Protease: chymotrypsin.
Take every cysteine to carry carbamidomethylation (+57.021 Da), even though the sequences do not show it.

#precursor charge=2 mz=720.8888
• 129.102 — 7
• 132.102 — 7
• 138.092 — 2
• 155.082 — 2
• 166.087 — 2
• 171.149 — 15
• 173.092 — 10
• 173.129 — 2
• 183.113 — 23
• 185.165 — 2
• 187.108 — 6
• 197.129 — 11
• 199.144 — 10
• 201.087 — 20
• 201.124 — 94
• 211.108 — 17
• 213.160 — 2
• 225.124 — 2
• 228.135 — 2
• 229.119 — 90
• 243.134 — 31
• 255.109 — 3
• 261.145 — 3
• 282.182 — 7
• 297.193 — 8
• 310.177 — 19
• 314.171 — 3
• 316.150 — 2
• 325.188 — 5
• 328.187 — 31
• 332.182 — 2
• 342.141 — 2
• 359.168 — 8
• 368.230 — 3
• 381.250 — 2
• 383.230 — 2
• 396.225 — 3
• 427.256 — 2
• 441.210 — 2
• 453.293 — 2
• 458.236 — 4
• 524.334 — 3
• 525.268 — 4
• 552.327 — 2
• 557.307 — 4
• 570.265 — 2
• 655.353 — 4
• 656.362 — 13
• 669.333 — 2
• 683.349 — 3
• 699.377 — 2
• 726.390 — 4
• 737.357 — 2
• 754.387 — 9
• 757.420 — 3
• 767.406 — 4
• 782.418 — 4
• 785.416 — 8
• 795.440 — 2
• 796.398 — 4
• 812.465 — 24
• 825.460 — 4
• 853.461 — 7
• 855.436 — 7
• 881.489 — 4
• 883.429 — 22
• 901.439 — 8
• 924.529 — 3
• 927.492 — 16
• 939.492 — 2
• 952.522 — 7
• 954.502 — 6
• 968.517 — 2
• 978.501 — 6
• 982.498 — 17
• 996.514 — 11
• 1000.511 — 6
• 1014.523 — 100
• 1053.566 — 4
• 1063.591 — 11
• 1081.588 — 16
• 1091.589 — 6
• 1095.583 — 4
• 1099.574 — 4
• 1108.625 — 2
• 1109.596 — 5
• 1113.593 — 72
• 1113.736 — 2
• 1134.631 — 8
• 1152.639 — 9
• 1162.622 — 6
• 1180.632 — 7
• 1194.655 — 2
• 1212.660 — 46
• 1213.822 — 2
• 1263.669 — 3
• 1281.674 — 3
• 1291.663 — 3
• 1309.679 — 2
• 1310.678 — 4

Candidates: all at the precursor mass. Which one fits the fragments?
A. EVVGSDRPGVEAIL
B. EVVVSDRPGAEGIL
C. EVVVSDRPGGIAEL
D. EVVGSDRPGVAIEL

Option C.

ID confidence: 99%
Identified fragments:
132.102 y1
155.082 int PG
171.149 int VV-CO
173.092 int AE-CO
187.108 int VS
199.144 int VV
201.087 int AE
201.124 a2
211.108 b2-H2O
228.135 int GGI
229.119 b2
243.134 y2-H2O
261.145 y2
310.177 b3-H2O
314.171 y3-H2O
325.188 int PGGI
328.187 b3
332.182 y3
359.168 int SDR
396.225 int PGGIA
427.256 b4
458.236 int VSDR
525.268 int PGGIAE
656.362 y7
757.420 a7
767.406 b7-H2O
785.416 b7
795.440 y8-NH3
812.465 y8
927.492 y9
939.492 b9
968.517 a10
978.501 b10-H2O
996.514 b10
1014.523 y10
1091.589 b11-H2O
1095.583 y11-H2O
1109.596 b11
1113.593 y11
1152.639 a12
1162.622 b12-H2O
1180.632 b12
1194.655 y12-H2O
1212.660 y12
1281.674 a13
1291.663 b13-H2O
1309.679 b13